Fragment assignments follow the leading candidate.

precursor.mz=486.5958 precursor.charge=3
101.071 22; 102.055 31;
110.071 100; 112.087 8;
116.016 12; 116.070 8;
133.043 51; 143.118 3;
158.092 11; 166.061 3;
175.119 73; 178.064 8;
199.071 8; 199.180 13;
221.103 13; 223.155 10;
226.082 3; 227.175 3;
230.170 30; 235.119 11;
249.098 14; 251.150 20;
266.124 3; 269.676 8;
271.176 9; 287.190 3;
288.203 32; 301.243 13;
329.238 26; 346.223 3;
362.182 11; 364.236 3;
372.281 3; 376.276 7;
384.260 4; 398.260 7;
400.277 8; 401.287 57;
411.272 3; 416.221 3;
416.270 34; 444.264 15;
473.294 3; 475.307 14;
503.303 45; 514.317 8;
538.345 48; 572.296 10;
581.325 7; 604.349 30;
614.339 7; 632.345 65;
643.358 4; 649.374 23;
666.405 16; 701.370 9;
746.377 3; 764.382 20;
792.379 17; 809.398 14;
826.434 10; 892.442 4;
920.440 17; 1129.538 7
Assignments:
| m/z | ion |
|---|---|
| 175.119 | y1 |
| 288.203 | y2 |
| 401.287 | y3 |
| 538.345 | y4 |
| 269.676 | y4²⁺ |
| 666.405 | y5 |
| 826.434 | y6 |
| 1129.538 | y9 |
| 329.238 | b1 |
| 416.270 | b2 |
| 503.303 | b3 |
| 632.345 | b4 |
| 792.379 | b5 |
| 920.440 | b6 |
| 158.092 | y1-NH3 |
| 271.176 | y2-NH3 |
| 384.260 | y3-NH3 |
| 649.374 | y5-NH3 |
| 398.260 | b2-H2O |
| 614.339 | b4-H2O |
| 301.243 | a1 |
| 475.307 | a3 |
| 604.349 | a4 |
| 764.382 | a5 |
| 892.442 | a6 |
| 199.180 | int(LI-CO) |
| 223.155 | int(HL-CO) |
| 227.175 | int(LI) |
| 251.150 | int(HL) |
| 266.124 | int(QH) |
| 364.236 | int(HLI) |
| 101.071 | imm(Q) |
| 102.055 | imm(E) |
| 110.071 | imm(H) |
| 112.087 | imm(R-NH3) |
| 133.043 | imm(C(cam)) |
| 230.170 | intact tag |
Peptide candidates:
1. (tmt)-VSSEC(cam)QHLIR, near certain
Calculated mass: 1456.7659 Da | Error: -0.3 ppm | Backbone bonds with an ion: 9 of 9 | Source protein: Serine/threonine-protein kinase pim-1 (PIM1, P11309) | Residues the ladder does not order: none

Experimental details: Material from Homo sapiens was analysed. Sample conditions: material: lysate mix of HEK293, K-562, HepG2 cells and placenta; method: kinobeads pull-down, TMT labelled. The proteins had been digested by trypsin.